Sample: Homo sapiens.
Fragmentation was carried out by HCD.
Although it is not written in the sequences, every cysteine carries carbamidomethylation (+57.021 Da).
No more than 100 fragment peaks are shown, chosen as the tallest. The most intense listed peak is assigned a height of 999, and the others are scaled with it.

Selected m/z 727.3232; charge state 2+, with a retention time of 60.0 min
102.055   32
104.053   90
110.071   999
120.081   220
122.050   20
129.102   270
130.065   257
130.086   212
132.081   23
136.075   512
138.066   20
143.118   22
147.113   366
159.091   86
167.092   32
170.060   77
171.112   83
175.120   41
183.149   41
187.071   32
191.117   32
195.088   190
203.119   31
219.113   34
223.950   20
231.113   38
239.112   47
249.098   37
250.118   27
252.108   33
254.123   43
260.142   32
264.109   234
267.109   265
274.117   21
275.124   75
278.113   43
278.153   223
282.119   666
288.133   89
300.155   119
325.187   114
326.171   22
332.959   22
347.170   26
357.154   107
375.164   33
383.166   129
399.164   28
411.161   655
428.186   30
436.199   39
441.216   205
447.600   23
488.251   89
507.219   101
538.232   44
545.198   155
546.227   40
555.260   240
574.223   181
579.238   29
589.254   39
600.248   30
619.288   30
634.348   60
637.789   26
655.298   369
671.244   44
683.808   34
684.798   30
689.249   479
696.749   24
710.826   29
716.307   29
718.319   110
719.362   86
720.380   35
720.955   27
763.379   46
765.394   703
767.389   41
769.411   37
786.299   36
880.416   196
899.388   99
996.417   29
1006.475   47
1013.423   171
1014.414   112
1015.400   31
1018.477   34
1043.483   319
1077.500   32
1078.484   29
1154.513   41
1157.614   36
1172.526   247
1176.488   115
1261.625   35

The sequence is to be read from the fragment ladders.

The precursor has m/z 727.3232 and charge 2+, which gives a neutral mass of 1452.632 Da.

The y ions, taken from the C-terminus, build up from water plus a proton (19.018):
y1 147.113: +128.095 = K
y2 278.153: +131.040 = M
y3 441.216: +163.063 = Y
y4 555.260: +114.044 = N
y6 765.394: +210.134 = a gap that fits L/I + P (order open)
y7 880.416: +115.022 = D
y8 1043.483: +163.067 = Y
y9 1172.526: +129.043 = E
Intact peptide (MH+) less the final y ion: 281.11 = a gap (residues unknown)

b-ion series, N-terminus onward, starting at 1.007 (a proton):
b(n) 282.119: +281.112 = a gap (residues unknown)
b(n) 411.161: +129.042 = E
b(n) 574.223: +163.062 = Y
b(n) 689.249: +115.026 = D
b(n) 786.299: +97.050 = P
b(n) 899.388: +113.089 = L/I
b(n) 1013.423: +114.035 = N
b(n) 1176.488: +163.065 = Y
MH+ minus water minus the last b ion: 259.14 = a gap that fits K + M (order open)

That gives {281.112}EYDPLNYMK; these steps do not settle the rest. L = Leu or Ile.

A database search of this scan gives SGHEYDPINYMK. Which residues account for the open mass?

281.112 = SGH (calculated 281.112)
The whole peptide comes to 1452.634 Da, against 1452.632 measured.

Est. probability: 99%
Peak identities: 147.113 y1, 278.153 y2, 441.216 y3, 555.260 y4, 765.394 y6, 880.416 y7, 1043.483 y8, 1172.526 y9, 655.298 y10(2+), 683.808 y11(2+), 282.119 b3, 411.161 b4, 574.223 b5, 689.249 b6, 786.299 b7, 899.388 b8, 1013.423 b9, 507.219 b9(2+), 1176.488 b10, 129.102 y1-H2O, 130.086 y1-NH3, 260.142 y2-H2O, 538.232 y4-NH3, 1154.513 y9-H2O, 264.109 b3-H2O, 671.244 b6-H2O, 254.123 a3, 383.166 a4, 546.227 a5, 718.319 p-H2O(2+), 167.092 int. GH-CO, 195.088 int. GH, 239.112 int. HE-CO, 249.098 int. HE-H2O, 250.118 int. NY-CO, 267.109 int. HE, 278.113 int. NY, 325.187 int. PIN, 326.171 int. DPI, 488.251 int. PINY, 545.198 int. HEYD, 619.288 int. PINYM, 102.055 immonium E, 104.053 immonium M, 110.071 immonium H, 136.075 immonium Y